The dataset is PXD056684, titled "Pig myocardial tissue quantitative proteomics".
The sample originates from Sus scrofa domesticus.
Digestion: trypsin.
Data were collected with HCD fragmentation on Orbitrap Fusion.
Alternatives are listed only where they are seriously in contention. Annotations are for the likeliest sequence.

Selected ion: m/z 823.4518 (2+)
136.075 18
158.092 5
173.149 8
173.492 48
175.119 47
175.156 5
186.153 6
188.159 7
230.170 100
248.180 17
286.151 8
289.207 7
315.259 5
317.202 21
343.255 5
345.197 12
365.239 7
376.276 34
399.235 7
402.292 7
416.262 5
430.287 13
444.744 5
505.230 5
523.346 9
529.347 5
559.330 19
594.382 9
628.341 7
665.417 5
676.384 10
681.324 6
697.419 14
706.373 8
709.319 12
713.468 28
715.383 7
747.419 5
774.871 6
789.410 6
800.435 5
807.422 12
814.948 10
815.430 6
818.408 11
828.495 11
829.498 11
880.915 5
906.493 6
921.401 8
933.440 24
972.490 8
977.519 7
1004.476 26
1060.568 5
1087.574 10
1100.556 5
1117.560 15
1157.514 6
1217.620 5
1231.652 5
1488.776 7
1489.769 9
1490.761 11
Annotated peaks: 175.119 [y1 +R] | 416.262 [y3 +LQ] | 529.347 [y4 +L] | 713.468 [y6 +AI] | 828.495 [y7 +D] | 1087.574 [y10 +GSD] | 317.202 [b1 +(+229.16)-S] | 430.287 [b2 +L] | 559.330 [b3 +E] | 818.408 [b6 +GSD] | 933.440 [b7 +D] | 1004.476 [b8 +A] | 1117.560 [b9 +I] | 158.092 [y1-NH3] | 286.151 [y2-NH3] | 399.235 [y3-NH3] | 289.207 [a1] | 402.292 [a2] | 230.170 [intact tag] | 829.498 [y7 isotope]
Proposed peptide: (+229.16)-SLEGSDDAILLQR - confident, 99%
PTMs: a TMT 6/10/11-plex tag on the N-terminus; Formula: C67[13C]4H121N18[15N]O25; Calculated monoisotopic mass: 1644.8886 Da; Error: +0.3 ppm; Share of listed intensity explained: 48%; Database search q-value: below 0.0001; Measured neutral mass: 1644.889 Da; Order not fixed by the main ion series: G4-D6, L11-Q12